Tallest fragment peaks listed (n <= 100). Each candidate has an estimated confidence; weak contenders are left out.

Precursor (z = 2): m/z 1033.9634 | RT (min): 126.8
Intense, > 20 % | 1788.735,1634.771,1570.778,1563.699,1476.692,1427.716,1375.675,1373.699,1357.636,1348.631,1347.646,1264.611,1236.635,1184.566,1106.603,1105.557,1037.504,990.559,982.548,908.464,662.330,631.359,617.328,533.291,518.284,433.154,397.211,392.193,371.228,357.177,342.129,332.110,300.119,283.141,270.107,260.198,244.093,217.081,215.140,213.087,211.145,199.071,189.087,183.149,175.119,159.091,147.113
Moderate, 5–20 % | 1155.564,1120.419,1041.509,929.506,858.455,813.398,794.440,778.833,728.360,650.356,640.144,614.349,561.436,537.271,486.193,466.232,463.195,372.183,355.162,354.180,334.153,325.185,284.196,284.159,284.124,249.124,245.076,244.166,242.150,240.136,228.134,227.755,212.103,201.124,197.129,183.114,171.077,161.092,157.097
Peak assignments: y(1) (147.11), a(2) (161.09), b(2)-H2O (171.08), b(2) (189.09), y(2) (260.20), b(3)-H2O (300.12), internal SED (332.11), y(3)-H2O (371.23), b(4) (433.15), y(4) (518.28), y(5)-NH3 (614.35), y(5) (631.36), y(6) (794.44), y(7) (908.46), y(8) (1037.50), y(9) (1184.57), y(10) (1347.65), y(11) (1476.69), y(12) (1563.70), y(13) (1634.77)
First choice: TSEDASEYFENYIEELK
Est. probability: 0.99
Modifications: none | Bond coverage: 13 of 16 | Protein: Protein mono-ADP-ribosyltransferase PARP4 (PARP4, Q9UKK3) | Residues: 207-223 | Protein's organism: Homo sapiens | Precursor neutral mass: 2065.912 Da

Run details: Sample species: Homo sapiens. Conditions of this sample: material: primary meningeal cells; extract: tryptic digest, total proteome. The digesting enzyme was trypsin. Instrument | Q Exactive HF.